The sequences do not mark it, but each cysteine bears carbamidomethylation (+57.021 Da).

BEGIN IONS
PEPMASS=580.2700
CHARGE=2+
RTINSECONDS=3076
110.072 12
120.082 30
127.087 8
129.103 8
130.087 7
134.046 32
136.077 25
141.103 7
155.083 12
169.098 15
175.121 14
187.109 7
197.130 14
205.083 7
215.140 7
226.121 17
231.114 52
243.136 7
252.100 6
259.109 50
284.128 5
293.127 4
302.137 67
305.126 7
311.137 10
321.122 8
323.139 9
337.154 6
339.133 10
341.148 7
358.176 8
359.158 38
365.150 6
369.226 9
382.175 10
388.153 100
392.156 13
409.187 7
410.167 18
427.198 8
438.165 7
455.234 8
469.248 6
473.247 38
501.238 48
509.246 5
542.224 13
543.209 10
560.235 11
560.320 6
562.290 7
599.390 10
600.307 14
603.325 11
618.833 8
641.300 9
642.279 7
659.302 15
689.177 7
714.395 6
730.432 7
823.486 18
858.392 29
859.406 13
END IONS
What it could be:
- (-17.03)-QFEIVSNGPAD	99%
Chemical formula: C51H74N12O19; Mass error: +5.3 ppm; Backbone bonds with an ion: 8 of 10; Protein: Thrombospondin-2 (THBS2, P35442); Location: 112-122; Protein's organism: Homo sapiens; Measured neutral mass: 1158.525 Da; Order taken from the database: Q1-F2, S6-N7
Peak annotations:
F immonium: 120.08
internal GP-CO: 127.09
y1: 134.05
internal PA-CO: 141.10
internal GP: 155.08
internal PA: 169.10
internal VS: 187.11
y2: 205.08
internal EI-CO: 215.14
internal GPA: 226.12
a2: 231.11
internal EI: 243.14
b2: 259.11
y3-H2O: 284.13
y3: 302.14
y4-H2O: 341.15
internal VSNG: 358.18
y4: 359.16
b3: 388.15
b4: 501.24
y6-H2O: 542.22
y6-NH3: 543.21
y6: 560.24
b5: 600.31
y7-H2O: 641.30
y7-NH3: 642.28
y7: 659.30

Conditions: The origin of the sample is Homo sapiens. Fragmentation mode: HCD.